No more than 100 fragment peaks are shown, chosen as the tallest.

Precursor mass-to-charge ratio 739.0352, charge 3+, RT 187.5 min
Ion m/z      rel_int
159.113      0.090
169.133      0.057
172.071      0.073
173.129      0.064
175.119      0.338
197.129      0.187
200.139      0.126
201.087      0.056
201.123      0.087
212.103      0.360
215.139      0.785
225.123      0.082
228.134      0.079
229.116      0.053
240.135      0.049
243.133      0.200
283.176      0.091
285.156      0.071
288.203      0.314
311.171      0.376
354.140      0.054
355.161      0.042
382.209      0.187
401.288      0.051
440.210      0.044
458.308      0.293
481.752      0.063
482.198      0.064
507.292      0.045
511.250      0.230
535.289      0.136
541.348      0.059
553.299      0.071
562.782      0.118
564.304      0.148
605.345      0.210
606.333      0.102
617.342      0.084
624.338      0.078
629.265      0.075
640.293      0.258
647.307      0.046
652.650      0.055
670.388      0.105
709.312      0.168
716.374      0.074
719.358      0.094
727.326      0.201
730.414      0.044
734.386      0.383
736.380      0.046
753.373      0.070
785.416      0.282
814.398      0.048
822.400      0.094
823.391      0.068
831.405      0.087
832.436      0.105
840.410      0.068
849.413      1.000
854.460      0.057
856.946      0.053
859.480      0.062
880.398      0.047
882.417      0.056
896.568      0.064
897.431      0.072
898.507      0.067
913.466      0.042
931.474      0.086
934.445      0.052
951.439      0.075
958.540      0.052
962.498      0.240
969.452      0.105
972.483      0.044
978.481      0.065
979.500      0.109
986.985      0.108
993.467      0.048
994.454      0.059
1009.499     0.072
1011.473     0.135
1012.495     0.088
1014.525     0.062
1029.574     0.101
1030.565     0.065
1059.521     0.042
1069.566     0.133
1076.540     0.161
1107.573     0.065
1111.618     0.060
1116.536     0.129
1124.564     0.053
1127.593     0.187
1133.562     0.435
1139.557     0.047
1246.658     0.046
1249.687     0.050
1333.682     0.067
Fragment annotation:
849.413 y7
215.139 a2
1133.562 y10
734.386 y6
311.171 int(PNV)
212.103 int(PN)
175.119 y1
288.203 y2
458.308 y4
785.416 y7-64
640.293 int(PNVAEE)
962.498 y8
511.250 int(PNVAE)
605.345 y5
243.133 b2
382.209 int(PNVA)
1076.540 y9
535.289 b5-18
1069.566 y10-64
1116.536 y10-17
200.139 int(NL-28)
986.985 y18(2+)
969.452 b9
670.388 y6-64
831.405 y7-18
201.123 int(SL)
225.123 b2-18
228.134 int(NL)
624.338 b6
951.439 b9-18
716.374 y6-18
172.071 int(GN)
285.156 int(NVA)
553.299 b5
753.373 b7
823.391 y15-17(2+)
1333.682 y12
978.481 y18-17(2+)
173.129 int(SL-28)
481.752 y8(2+)
541.348 y5-64
882.417 b8
201.087 int(AE)
229.116 int(LD)
401.288 y3
1139.557 b11
1059.521 y9-17
Best match: EIPNVAEESLGNLDEM(+15.99)GIIR
Match confidence: 0.99
Monoisotopic mass: 2214.0838 Da; Matched intensity: 67%; Bonds covered: 16 of 19; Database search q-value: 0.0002

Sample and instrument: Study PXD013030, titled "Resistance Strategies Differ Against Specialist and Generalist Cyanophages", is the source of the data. Experimental condition: organism: Synechococcus; treatment: cyanophage infection. The digesting enzyme was trypsin. Spectra from Q Exactive, fragmentation method HCD.